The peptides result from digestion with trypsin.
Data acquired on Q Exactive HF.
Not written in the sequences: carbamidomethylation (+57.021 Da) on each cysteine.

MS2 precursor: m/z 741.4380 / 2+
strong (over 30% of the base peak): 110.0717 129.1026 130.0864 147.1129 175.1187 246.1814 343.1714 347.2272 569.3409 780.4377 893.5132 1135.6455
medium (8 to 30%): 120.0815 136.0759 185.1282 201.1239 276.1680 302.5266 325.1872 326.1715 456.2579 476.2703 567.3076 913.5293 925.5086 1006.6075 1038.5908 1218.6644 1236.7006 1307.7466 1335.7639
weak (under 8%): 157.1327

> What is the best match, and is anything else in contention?
- RADLIPNLIETVK - fairly high, 85%
- RADLLPNLIETVK - very low, 10%

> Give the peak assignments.
569.3409 [b5] | 147.1129 [y1] | 893.5132 [b8] | 129.1026 [y1-18] | 246.1814 [y2] | 130.0864 [y1-17] | 343.1714 [b3] | 780.4377 [b7] | 1135.6455 [b10] | 347.2272 [y3] | 1236.7006 [b11] | 1335.7639 [b12] | 1006.6075 [b9] | 476.2703 [y4] | 913.5293 [y8] | 1307.7466 [y12-18] | 201.1239 [internal TV] | 325.1872 [b6-17^2] | 456.2579 [b4]

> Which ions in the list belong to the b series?
b3, b4, b5, b7, b8, b9, b10, b11 and b12.

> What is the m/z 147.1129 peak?
The peak at m/z 147.1129 comes from y1, that is, the last residue (K), charge 1+.